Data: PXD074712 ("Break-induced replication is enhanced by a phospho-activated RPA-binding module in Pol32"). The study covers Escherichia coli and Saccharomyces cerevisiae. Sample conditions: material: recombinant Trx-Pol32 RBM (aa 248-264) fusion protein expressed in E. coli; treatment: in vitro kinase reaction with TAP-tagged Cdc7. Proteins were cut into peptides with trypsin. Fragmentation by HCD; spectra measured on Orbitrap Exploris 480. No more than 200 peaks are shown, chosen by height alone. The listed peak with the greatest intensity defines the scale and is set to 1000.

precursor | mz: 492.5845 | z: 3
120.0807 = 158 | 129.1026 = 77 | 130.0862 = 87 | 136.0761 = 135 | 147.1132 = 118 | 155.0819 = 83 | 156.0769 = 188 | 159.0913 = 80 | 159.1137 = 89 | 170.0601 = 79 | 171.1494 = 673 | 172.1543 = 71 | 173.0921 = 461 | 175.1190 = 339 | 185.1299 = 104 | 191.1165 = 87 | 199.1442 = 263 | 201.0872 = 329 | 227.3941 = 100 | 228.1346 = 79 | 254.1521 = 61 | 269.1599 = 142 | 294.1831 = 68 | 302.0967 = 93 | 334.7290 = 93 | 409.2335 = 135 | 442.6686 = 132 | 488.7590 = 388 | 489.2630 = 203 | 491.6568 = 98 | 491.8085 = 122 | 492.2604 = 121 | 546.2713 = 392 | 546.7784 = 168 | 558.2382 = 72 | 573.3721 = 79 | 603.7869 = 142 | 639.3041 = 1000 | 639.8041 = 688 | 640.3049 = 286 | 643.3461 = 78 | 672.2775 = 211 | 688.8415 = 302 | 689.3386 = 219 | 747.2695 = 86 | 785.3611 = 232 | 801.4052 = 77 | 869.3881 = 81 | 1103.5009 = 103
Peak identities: 639.30 -> y10++, 639.80 -> y10++ 13C, 171.15 -> a2+, 546.27 -> y8++, 488.76 -> y7++, 175.12 -> y1+, 688.84 -> y11++, 640.30 -> y10++ 13C2, 199.14 -> b2+, 689.34 -> y11++ 13C, 489.26 -> y7++ 13C, 120.08 -> immonium F, 603.79 -> y9++, 136.08 -> immonium Y, 409.23 -> y3+, 302.10 -> int(ADD), 172.15 -> a2+ 13C
Candidate: VVADDFYTRPHR
Probability correct: 0.99
Also possible: none
Monoisotopic mass: 1474.7317 Da
Mass error: -0.0 ppm
Bonds covered: 7 of 11
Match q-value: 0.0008
From protein: Replicative DNA helicase DnaB (dnaB, Q8X5V3)
Residues: 55-66
Organism: Escherichia coli
Residues the ladder does not order: F6-R9, P10-H11